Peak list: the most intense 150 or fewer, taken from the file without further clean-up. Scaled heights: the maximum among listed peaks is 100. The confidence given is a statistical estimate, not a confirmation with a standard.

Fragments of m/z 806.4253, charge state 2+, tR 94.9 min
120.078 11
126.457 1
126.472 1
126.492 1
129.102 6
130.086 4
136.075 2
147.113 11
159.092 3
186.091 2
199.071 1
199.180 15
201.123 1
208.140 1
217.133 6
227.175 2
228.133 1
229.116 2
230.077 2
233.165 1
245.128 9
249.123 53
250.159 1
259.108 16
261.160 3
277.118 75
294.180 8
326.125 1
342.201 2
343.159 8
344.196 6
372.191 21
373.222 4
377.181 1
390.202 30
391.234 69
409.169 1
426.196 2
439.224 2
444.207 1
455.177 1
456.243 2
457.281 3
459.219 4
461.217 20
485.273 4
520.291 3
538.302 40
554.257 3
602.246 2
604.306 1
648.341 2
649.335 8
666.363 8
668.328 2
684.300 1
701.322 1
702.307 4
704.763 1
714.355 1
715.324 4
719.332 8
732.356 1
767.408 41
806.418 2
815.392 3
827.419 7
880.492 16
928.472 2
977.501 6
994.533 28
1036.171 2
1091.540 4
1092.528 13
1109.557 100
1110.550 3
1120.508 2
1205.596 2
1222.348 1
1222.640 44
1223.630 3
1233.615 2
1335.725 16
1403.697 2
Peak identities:
147.113: y1 +K
294.180: y2 +F
391.234: y3 +P
538.302: y4 +F
666.363: y5 +Q
767.408: y6 +T
880.492: y7 +L
994.533: y8 +N
1109.557: y9 +D
1222.640: y10 +I
1335.725: y11 +L
277.118: b2 +EF
390.202: b3 +L
732.356: b6 +IDN
129.102: y1-H2O
130.086: y1-NH3
373.222: y3-H2O
520.291: y4-H2O
649.335: y5-NH3
977.501: y8-NH3
1092.528: y9-NH3
259.108: b2-H2O
372.191: b3-H2O
485.273: b4-H2O
715.324: b6-NH3
928.472: b8-H2O
249.123: a2
806.418: prec^2
199.180: internal LI-CO
201.123: internal ID-CO
217.133: internal FP-CO
227.175: internal LI
228.133: internal NL
229.116: internal ID
230.077: internal DN
233.165: internal FL-CO
245.128: internal FP
261.160: internal FL
342.201: internal LID
343.159: internal IDN
377.181: internal TQF
444.207: internal DNLT
456.243: internal LIDN
Suggested sequence: EFLIDNLTQFPFK (99%)
Modifications: none
Chemical formula: C78H114N16O21
Theoretical neutral mass: 1610.8344 Da
Error: +1.0 ppm
Matched intensity: 85%
Bond coverage: 11 of 12
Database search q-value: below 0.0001
Protein match: F-box domain-containing protein (SMACR_01761, A0A8S9A2V6)
Order not fixed by the main ion series: E1-F2

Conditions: Source species: Sordaria macrospora. Proteins were digested with trypsin.